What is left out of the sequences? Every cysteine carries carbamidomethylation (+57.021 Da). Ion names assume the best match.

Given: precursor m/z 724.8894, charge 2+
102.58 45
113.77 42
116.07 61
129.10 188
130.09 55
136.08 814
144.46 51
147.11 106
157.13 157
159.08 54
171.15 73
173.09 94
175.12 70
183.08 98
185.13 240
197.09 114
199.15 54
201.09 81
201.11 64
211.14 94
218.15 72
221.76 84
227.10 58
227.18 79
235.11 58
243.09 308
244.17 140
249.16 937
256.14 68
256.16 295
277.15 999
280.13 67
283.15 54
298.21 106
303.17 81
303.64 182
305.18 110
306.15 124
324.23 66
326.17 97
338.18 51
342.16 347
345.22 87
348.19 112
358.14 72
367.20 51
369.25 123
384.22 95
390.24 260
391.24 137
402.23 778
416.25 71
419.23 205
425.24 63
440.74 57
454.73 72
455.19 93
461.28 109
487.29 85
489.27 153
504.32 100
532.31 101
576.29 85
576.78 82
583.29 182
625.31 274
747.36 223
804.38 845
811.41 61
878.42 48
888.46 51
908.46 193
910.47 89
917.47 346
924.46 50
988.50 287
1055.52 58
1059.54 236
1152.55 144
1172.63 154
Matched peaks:
y1 +K 147.11
y2 +A 218.15
y3 +S 305.18
y4 +P 402.23
y5 +S 489.27
y6 +S 576.29
y8 +GN 747.36
y9 +G 804.38
y10 +L 917.47
y11 +A 988.50
y12 +A 1059.54
y13 +L 1172.63
b2 +YL 277.15
b3 +L 390.24
b4 +A 461.28
b5 +A 532.31
y1-H2O 129.10
y1-NH3 130.09
y4-H2O 384.22
a2 249.16
internal-LA-CO 157.13
internal-SA 159.08
internal-LA 185.13
internal-LL 227.18
internal-LAA 256.16
internal-LLA 298.21
internal-LLAA 369.25
immonium Y 136.08
Proposed peptide: YLLAALGGNSSPSAK, 99%
Mods: none
Formula: C64H105N17O21
Backbone bonds with an ion: 12 of 14
Protein's organism: Homo sapiens
Neutral mass: 1447.764 Da
Cleavage: one end was not made by the enzyme

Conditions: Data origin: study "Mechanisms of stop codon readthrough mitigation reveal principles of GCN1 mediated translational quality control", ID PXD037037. Organisms in this study: Caenorhabditis elegans and Homo sapiens. Protein cleavage by trypsin. The fragmentation method was HCD, and the measurements were made on Q Exactive HF.